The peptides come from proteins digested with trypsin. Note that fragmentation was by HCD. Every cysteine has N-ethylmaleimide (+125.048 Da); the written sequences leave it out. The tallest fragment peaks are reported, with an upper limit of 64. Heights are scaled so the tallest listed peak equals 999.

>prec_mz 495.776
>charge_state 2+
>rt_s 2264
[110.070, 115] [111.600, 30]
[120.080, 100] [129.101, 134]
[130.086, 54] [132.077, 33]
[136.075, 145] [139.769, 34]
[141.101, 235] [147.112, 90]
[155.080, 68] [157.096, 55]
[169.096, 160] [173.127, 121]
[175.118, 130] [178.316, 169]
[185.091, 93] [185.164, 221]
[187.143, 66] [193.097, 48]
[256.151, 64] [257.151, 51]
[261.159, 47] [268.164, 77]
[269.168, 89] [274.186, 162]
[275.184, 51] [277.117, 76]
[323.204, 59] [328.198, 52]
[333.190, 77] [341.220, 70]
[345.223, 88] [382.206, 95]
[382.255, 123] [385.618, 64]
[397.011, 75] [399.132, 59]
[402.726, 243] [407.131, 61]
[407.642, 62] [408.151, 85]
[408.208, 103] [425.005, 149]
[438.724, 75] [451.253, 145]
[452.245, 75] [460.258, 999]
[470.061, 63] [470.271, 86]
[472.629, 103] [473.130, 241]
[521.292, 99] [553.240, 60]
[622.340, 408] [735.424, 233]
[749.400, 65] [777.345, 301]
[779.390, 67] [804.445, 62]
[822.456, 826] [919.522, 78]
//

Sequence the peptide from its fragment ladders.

Precursor neutral mass is 989.537 Da (m/z 495.776, charge state 2+).

y series, C-terminal residue first, counted from water plus a proton (19.018):
y1 147.112: +128.094 = K
y? 408.208: +261.096 = a gap that could be F + N, or M(+15.99) + N
y? 521.292: +113.084 = L/I
y? 622.340: +101.048 = T
y? 735.424: +113.084 = L/I
y? 822.456: +87.032 = S
Delta mass, final y ion to intact peptide (MH+): 168.09 = a gap that could be A + P

So far the sequence reads [168.09 Da]SLTL[261.096 Da]K, with masses in place of the unread parts. L is written for L/I.

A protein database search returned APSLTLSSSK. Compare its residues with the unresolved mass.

168.09: AP, 168.090 by calculation
261.096: SSS, 261.096 by calculation
The peptide's calculated mass is 989.539 Da.

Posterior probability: 0.99
Peak labels: y(1)-H2O 129.101, y(1)-NH3 130.086, a(2) 141.101, y(1) 147.112, internal-PS-CO 157.096, b(2) 169.096, internal-PS 185.091, y(8)-H2O^2 402.726, y(4) 408.208, y(9)-H2O^2 451.253, b(5)-H2O 452.245, y(9)^2 460.258, y(5) 521.292, y(6) 622.340, y(7) 735.424, y(8)-H2O 804.445, y(8) 822.456